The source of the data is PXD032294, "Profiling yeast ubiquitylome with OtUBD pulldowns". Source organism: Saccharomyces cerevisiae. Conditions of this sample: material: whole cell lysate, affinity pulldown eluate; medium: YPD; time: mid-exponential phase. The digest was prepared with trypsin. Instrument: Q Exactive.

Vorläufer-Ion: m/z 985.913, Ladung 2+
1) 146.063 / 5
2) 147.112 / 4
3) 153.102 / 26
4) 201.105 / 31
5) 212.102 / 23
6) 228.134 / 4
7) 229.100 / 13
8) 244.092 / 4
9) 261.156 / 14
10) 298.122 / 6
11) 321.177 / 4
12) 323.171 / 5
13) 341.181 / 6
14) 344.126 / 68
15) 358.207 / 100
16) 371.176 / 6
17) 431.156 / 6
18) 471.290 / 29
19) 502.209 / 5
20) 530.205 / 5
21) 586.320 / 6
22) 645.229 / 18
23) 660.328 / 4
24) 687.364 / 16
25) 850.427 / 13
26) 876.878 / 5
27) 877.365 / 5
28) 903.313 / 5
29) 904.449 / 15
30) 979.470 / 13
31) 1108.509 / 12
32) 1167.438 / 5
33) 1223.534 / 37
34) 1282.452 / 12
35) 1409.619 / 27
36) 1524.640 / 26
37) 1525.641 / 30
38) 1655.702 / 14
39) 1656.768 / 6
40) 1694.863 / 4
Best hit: MSPMDWDEEYTDLPNK, probability 99%
Calculated monoisotopic mass: 1969.8074 Da | Cleavages seen: 14 of 15 | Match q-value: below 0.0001 | Precursor neutral mass: 1969.811 Da
Fragment assignments: 147.112 is y1; 201.105 is int PM-CO; 212.102 is int PN; 229.100 is int PM; 261.156 is y2; 298.122 is b3-H2O; 341.181 is y3-NH3; 344.126 is int PMD; 358.207 is y3; 431.156 is int WDE; 471.290 is y4; 530.205 is int PMDW; 586.320 is y5; 645.229 is int PMDWD; 687.364 is y6; 850.427 is y7; 876.878 is y14²⁺; 979.470 is y8; 1108.509 is y9; 1223.534 is y10; 1409.619 is y11; 1524.640 is y12; 1525.641 is y12+i; 1655.702 is y13